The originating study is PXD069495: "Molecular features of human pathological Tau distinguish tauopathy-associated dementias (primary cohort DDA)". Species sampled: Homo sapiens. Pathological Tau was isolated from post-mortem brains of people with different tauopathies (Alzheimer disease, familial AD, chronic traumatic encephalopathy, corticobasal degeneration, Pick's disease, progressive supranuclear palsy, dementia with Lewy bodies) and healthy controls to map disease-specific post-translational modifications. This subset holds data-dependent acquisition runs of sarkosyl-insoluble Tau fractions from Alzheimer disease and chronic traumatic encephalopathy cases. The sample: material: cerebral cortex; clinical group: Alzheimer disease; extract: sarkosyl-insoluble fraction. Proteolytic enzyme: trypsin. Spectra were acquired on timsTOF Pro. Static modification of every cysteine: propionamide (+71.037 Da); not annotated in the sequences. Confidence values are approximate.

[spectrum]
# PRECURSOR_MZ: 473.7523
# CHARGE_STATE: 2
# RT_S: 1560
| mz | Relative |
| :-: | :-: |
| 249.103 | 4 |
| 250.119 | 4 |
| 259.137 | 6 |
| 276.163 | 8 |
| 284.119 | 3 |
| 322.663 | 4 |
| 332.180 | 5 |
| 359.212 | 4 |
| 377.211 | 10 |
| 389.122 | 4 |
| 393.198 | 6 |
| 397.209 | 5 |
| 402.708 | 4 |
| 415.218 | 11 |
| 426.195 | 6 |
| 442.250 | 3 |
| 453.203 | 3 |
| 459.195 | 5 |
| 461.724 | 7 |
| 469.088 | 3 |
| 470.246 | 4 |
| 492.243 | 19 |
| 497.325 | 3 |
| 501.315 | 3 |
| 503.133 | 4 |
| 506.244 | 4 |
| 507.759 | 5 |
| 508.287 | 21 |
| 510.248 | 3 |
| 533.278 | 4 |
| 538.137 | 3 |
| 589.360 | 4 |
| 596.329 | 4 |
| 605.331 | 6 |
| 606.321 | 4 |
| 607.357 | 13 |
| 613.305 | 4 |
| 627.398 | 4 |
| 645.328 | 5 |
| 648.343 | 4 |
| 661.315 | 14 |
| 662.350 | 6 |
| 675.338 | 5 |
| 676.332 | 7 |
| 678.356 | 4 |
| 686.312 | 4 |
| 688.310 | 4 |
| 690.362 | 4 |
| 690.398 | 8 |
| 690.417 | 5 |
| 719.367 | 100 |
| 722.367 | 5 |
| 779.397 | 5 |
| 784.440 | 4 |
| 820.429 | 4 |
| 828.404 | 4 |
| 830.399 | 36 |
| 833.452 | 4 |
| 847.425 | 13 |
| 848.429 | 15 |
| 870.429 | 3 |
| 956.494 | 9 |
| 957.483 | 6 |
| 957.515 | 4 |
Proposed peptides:
1. VQGGLDTTR	secure
Modifications: none
Elemental formula: C38H67N13O15
Calculated mass: 945.4880 Da
Precursor mass error: +2.2 ppm
Share of listed intensity explained: 44%
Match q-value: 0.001
Protein match: Perilipin-4 (PLIN4, Q96Q06)
Protein's organism: Homo sapiens
Neutral mass: 945.490 Da
Order not shown by the fragments: T8-R9
Matched peaks: 259.14 (y2-NH3), 276.16 (y2), 377.21 (y3), 415.22 (y8-H2O²⁺), 492.24 (y4), 605.33 (y5), 645.33 (y6-NH3), 662.35 (y6), 719.37 (y7), 830.40 (y8-NH3), 847.43 (y8)